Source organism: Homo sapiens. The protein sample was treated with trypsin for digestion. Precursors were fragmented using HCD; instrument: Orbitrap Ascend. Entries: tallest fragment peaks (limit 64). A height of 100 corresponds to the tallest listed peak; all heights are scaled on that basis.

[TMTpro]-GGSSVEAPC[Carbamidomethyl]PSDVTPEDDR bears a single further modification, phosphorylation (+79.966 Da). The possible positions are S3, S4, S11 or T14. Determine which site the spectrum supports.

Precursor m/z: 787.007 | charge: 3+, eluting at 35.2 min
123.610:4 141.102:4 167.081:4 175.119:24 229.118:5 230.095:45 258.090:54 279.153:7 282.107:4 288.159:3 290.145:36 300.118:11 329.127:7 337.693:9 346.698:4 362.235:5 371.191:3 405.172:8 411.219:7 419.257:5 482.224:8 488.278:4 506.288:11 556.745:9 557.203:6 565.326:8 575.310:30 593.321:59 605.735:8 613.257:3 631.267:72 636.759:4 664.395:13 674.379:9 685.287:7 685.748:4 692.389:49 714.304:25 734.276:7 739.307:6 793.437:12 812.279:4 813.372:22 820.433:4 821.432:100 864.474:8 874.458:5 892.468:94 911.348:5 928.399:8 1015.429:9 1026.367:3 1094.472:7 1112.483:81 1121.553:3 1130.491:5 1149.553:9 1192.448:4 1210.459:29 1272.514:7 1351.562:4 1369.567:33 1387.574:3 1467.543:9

The site is T14, and the peptide is written [TMTpro]-GGSSVEAPC[Carbamidomethyl]PSDVT[Phospho]PEDDR. The assignment to T14 agrees with y6 at 812.279, y7 at 911.348 and y8 at 1026.367, while the assignment to S11 does not. Compatible with b4 at 593.321, b6 at 821.432 and b7 at 892.468: T14. Not compatible: S4. Localization to T14 is in line with b4 at 593.321, b6 at 821.432 and b7 at 892.468; localization to S3 is not.

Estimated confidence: very high
Fragment annotation: y1 = 175.119; int VE = 229.118; int PC[Carbamidomethyl]-CO = 230.095; int PC[Carbamidomethyl] = 258.090; int PSD-H2O = 282.107; y2 = 290.145; int PSD = 300.118; int APC[Carbamidomethyl] = 329.127; b1 = 362.235; y3 = 405.172; b2 = 419.257; b3-H2O = 488.278; b3 = 506.288; y10-H3PO4++ = 556.745; y9++ = 557.203; a4 = 565.326; b4-H2O = 575.310; b4 = 593.321; y10++ = 605.735; y5-H2O = 613.257; y5 = 631.267; y11-H3PO4++ = 636.759; a5 = 664.395; b5-H2O = 674.379; y12-H3PO4++ = 685.287; y11++ = 685.748; b5 = 692.389; y6-H3PO4 = 714.304; y12++ = 734.276; a6 = 793.437; y6 = 812.279; y7-H3PO4 = 813.372; b6 = 821.432; a7 = 864.474; b7-H2O = 874.458; b7 = 892.468; y7 = 911.348; y8-H3PO4 = 928.399; y9-H3PO4 = 1015.429; y8 = 1026.367; y10-H3PO4 = 1112.483; a9 = 1121.553; b9 = 1149.553; y10-H2O = 1192.448; y10 = 1210.459; y11-H3PO4 = 1272.514; y12-H3PO4 = 1369.567; y12 = 1467.543